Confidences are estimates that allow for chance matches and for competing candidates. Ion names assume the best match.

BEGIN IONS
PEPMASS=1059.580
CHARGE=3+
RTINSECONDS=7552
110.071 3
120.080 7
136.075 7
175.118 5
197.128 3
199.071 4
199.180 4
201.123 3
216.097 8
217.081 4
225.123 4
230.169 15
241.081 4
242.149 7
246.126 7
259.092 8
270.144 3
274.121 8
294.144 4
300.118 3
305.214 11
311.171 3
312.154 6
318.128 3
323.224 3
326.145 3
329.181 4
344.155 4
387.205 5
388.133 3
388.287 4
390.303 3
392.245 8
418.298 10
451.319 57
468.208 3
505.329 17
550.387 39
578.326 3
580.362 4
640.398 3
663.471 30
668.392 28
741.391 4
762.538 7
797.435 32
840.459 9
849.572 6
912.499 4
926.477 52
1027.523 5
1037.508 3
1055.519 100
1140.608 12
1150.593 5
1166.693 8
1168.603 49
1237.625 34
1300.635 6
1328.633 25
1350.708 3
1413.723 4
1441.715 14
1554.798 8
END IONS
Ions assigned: 451.319 y1 +K(+304.21), 550.387 y2 +V, 663.471 y3 +I, 762.538 y4 +V, 849.572 y5 +S, 1166.693 y8 +SET, 640.398 y9++ +I, 392.245 b1 +(+304.21)-S, 505.329 b2 +L, 668.392 b3 +Y, 797.435 b4 +E, 926.477 b5 +E, 1055.519 b6 +E, 1168.603 b7 +I, 1328.633 b8 +C(+57.02), 1441.715 b9 +L, 1554.798 b10 +L, 1037.508 b6-H2O, 1150.593 b7-H2O, 1027.523 a6, 1140.608 a7, 1300.635 a8, 1413.723 a9, 199.071 int SE-H2O, 201.123 int IS, 216.097 int QS, 217.081 int SE, 241.081 int EE-H2O, 242.149 int LQ, 246.126 int IC(+57.02)-CO, 259.092 int EE, 274.121 int IC(+57.02), 300.118 int SET-H2O, 311.171 int LQS-H2O, 318.128 int SET, 326.145 int QSQ-H2O, 329.181 int LQS, 344.155 int QSQ, 387.205 int IC(+57.02)L, 388.133 int EEE, 136.075 Imm-Y, 305.214 whole tag
Peptide: (+304.21)-SLYEEEIC(+57.02)LLQSQISETSVIVK(+304.21)
Estimated confidence: confident
Mods: a TMTpro tag on the N-terminus, carbamidomethylation on C8 and a TMTpro tag on K22; Molecular formula: C128[13C]14H236N28[15N]4O46S; Theoretical neutral mass: 3175.7183 Da; Intensity explained: 82%; Cleavages seen: 17 of 21; Order taken from the database: Q11-Q13, S15-T17

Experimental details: Sample organism: Mus musculus. Sample conditions: material: chondrocytes; extract: total protein (unenriched); fraction: 03. Peptides were produced with trypsin as the protease. The experiment used Orbitrap Fusion Lumos as its mass spectrometer.